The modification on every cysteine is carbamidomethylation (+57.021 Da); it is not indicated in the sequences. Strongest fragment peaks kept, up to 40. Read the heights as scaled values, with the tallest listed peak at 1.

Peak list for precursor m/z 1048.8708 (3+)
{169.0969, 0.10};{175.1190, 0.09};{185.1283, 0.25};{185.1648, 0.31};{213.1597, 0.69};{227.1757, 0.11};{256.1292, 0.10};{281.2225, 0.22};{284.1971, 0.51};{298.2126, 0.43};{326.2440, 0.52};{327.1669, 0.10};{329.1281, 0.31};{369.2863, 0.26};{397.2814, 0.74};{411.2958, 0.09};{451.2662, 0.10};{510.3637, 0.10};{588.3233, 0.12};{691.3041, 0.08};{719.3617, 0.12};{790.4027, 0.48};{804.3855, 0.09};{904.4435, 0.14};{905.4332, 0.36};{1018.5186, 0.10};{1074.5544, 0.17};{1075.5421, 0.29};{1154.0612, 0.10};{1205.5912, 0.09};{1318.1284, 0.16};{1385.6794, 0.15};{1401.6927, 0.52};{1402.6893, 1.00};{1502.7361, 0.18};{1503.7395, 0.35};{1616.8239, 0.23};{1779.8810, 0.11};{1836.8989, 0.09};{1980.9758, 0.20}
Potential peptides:
* VLIALPACPSAAGSGYLTPTEGIN(deam)AMHYLR, probability 98%
Molecular formula: C140H222N36O42S2; Theoretical neutral mass: 3143.5784 Da; Precursor error: +3.9 ppm; Bonds covered: 19 of 29; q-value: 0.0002; Measured neutral mass: 3143.591 Da
Fragment assignments:
- 1402.69: y12
- 397.28: b4
- 213.16: b2
- 326.24: b3
- 1401.69: y27-17^2
- 790.40: y6
- 298.21: int LIA
- 905.43: y7
- 1503.74: y13
- 185.16: a2
- 329.13: int PAC
- 1075.54: y9
- 369.29: a4
- 185.13: int IA
- 1616.82: y14
- 1980.98: y18
- 1318.13: y25^2
- 1385.68: y12-17
- 719.36: y5
- 588.32: y4
- 227.18: int LI
- 1779.88: y15
- 327.17: int PSAA
- 1018.52: y8
- 1154.06: y22^2
- 169.10: int PA
- 510.36: b5
- 256.13: int PSA
- 451.27: y3
- 1836.90: y16
- 411.30: int LIAL
- 175.12: y1

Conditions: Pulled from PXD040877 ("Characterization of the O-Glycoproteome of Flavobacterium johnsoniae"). The sample originates from Flavobacterium johnsoniae UW101. Sample details: strain: UW101; extract: SDS-PAGE gel bands, trypsin digest. Protein cleavage by trypsin. Spectra from Orbitrap Fusion Lumos.